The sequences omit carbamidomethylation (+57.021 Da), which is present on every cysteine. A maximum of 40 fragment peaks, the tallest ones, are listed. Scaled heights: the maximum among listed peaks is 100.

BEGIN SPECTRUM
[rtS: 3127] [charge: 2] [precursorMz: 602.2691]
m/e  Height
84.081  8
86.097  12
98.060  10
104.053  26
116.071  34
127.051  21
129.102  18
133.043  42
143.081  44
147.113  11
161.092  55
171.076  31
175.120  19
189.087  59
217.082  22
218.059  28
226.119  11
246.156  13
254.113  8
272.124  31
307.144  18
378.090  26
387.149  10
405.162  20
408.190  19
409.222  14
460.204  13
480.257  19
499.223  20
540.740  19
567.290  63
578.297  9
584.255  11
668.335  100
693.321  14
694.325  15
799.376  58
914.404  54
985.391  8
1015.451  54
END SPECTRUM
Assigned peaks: [(175.120, "y1 +R"), (246.156, "y2 +A"), (409.222, "y3 +Y"), (480.257, "y4 +A"), (567.290, "y5 +S"), (668.335, "y6 +T"), (799.376, "y7 +M"), (914.404, "y8 +D"), (1015.451, "y9 +T"), (189.087, "b2 +ST"), (405.162, "b4 +TD"), (499.223, "y9-H2O^2"), (171.076, "b2-H2O"), (272.124, "b3-H2O"), (387.149, "b4-H2O"), (161.092, "a2"), (217.082, "int TD"), (104.053, "immonium M")]
Top hit: STTDMTSAYAR (confidence 0.99)
PTMs: none
Chemical formula: C48H78N14O20S
Matched intensity: 63%
Bonds covered: 9 of 10
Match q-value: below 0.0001
Protein: Beta-hexosaminidase (NEMVEDRAFT_v1g237718, A7RET7)
Location: 502-512
Protein's organism: Nematostella vectensis
Precursor neutral mass: 1202.524 Da

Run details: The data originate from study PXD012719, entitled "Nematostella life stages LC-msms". Source organism: Nematostella vectensis. Enzyme used for proteolysis: trypsin. Fragmentation was carried out by HCD, with Q Exactive as the instrument.